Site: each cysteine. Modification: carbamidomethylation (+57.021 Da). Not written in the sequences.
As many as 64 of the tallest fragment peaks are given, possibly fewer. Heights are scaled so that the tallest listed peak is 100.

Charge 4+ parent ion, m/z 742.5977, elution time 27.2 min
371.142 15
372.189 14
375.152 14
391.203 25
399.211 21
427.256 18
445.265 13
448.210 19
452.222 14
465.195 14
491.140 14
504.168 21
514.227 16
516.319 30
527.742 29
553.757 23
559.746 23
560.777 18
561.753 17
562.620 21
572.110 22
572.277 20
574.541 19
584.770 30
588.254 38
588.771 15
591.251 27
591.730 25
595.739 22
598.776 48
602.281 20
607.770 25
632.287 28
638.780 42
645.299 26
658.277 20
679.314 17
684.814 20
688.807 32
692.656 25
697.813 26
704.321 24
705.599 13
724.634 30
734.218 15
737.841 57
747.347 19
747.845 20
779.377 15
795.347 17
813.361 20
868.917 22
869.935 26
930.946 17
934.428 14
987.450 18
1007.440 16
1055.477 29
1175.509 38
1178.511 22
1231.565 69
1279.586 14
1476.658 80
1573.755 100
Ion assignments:
* 588.254 = y10^2
* 607.770 = b12-NH3^2
* 638.780 = y11^2
* 679.314 = y12-H2O^2
* 688.807 = b13-H2O^2
* 697.813 = b13^2
* 737.841 = y13^2
* 747.347 = b14^2
* 747.845 = b14^2+i
* 868.917 = y15^2
* 1175.509 = y10
* 1231.565 = b12
* 1476.658 = b14-NH3
* 1573.755 = y14
Leading candidate: SVNSDKEASANQYVVVTPSNHCGFNSR
Probability: 60%

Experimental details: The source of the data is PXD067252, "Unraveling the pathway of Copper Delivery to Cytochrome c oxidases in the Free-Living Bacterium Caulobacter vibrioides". Taxon: Caulobacter vibrioides NA1000. Recorded for this sample: strain: NA1000; material: whole cells. The protein sample was treated with trypsin for digestion. MS used: timsTOF Pro.